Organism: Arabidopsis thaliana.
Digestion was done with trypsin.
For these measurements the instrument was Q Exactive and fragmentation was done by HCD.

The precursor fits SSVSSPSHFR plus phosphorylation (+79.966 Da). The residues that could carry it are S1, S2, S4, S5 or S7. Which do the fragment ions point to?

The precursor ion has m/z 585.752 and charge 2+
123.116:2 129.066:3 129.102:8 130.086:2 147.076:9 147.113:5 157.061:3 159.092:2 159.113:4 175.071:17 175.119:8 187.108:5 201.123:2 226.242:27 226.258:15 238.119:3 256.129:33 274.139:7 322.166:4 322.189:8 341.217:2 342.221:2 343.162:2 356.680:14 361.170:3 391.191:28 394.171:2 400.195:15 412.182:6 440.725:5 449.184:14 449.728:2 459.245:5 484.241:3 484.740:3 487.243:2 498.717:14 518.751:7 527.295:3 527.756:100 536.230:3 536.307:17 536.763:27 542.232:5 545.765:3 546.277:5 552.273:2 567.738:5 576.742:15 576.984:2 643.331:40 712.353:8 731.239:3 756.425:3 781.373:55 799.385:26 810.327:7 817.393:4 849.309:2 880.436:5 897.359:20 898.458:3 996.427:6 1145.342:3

Modification site S5, peptide SSVSS[Phospho]PSHFR. b(4)+ at 361.170 and y(6)+ at 810.327 can be matched with the modification on S5, but not with it on S4. ion(s): y(5)++ at 322.166, y(4)+ at 546.277 and y(5)+ at 643.331 | fits: S5 | does not fit: S7. Modification at S5 explains b(2)+ at 175.071, y(7)++ at 449.184 and y(7)+ at 897.359; modification at S2 does not.

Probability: 0.99
Fragment annotation:
* 175.12 = y(1)+
* 322.19 = y(2)+
* 459.25 = y(3)+
* 546.28 = y(4)+
* 643.33 = y(5)+
* 322.17 = y(5)++
* 810.33 = y(6)+
* 897.36 = y(7)+
* 449.18 = y(7)++
* 996.43 = y(8)+
* 498.72 = y(8)++
* 542.23 = y(9)++
* 175.07 = b(2)+
* 274.14 = b(3)+
* 361.17 = b(4)+
* 849.31 = b(8)+
* 712.35 = y(6)-H3PO4+
* 356.68 = y(6)-H3PO4++
* 799.39 = y(7)-H3PO4+
* 400.20 = y(7)-H3PO4++
* 898.46 = y(8)-H3PO4+
* 449.73 = y(8)-H3PO4++
* 157.06 = b(2)-H2O+
* 256.13 = b(3)-H2O+
* 343.16 = b(4)-H2O+
* 147.08 = a(2)+
* 536.76 = prec-H3PO4++
* 576.74 = prec-H2O++
* 159.11 = int SV-CO
* 187.11 = int SV